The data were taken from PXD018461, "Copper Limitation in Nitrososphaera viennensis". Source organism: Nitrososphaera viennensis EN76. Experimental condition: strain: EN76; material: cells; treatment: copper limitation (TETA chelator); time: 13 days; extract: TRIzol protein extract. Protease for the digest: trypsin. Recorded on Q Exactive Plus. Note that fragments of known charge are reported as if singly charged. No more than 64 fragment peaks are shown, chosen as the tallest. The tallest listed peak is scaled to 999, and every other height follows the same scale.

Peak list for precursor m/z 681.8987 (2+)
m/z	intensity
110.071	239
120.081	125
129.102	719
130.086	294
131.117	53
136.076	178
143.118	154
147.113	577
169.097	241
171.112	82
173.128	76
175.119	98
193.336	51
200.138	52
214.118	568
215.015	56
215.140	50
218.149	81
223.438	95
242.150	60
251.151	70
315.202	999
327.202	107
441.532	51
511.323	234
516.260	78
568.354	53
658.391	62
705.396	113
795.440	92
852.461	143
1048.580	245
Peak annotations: 147.113: y1, 218.149: y2, 315.202: y3, 511.323: y5, 658.391: y6, 795.440: y7, 214.118: b2, 327.202: b3, 568.354: b5, 705.396: b6, 852.461: b7, 1048.580: b9, 129.102: y1-H2O, 130.086: y1-NH3, 200.138: y2-H2O, 169.097: int(PA), 242.150: int(LQ), 251.151: int(LH), 110.071: imm. H, 120.081: imm. F
Peptide: VNLQLHFPVPAK
Confidence: 99%
Close rivals: none
Mass error: +0.7 ppm
Matched intensity: 83%
Taxon: Nitrososphaera viennensis
Measured neutral mass: 1361.783 Da
Order taken from the database: V1-N2, Q4-L5, P8-V9